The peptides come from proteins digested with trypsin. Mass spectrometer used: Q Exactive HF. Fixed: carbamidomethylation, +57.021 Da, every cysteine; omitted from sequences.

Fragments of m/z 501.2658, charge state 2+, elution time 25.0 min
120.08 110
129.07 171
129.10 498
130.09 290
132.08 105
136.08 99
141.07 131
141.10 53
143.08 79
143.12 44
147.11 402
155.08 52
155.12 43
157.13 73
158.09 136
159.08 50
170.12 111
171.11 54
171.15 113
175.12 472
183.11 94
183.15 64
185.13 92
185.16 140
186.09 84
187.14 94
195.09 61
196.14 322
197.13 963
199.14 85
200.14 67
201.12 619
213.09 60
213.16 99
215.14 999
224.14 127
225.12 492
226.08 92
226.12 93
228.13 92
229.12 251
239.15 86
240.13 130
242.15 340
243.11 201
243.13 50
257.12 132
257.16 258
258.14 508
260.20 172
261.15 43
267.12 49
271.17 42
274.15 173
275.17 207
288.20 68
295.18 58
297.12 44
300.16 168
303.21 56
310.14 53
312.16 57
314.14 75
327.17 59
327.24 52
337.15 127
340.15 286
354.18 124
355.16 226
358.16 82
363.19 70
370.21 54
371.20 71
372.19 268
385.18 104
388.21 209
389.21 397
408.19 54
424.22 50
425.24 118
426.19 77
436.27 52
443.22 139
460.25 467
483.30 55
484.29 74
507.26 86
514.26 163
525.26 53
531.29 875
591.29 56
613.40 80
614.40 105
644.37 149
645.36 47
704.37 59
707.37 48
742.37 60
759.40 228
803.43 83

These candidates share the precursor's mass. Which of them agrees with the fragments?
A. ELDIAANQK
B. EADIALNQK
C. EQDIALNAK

Best fit: A
b and y ions matched in the spectrum: 9 for A, 3 for B and 1 for C.

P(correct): 0.99
Interpreted peaks: y1-H2O at 129.10, y1-NH3 at 130.09, y1 at 147.11, a2 at 215.14, b2-H2O at 225.12, b2 at 243.13, internal AAN at 257.12, y2-H2O at 257.16, y2-NH3 at 258.14, y2 at 275.17, internal DIA at 300.16, internal ANQ at 314.14, b3-H2O at 340.15, b3 at 358.16, internal IAAN at 370.21, y7-H2O++ at 371.20, y3-NH3 at 372.19, internal AANQ at 385.18, y3 at 389.21, y4-NH3 at 443.22, y4 at 460.25, y5-NH3 at 514.26, y5 at 531.29, y6 at 644.37, y7-NH3 at 742.37, y7 at 759.40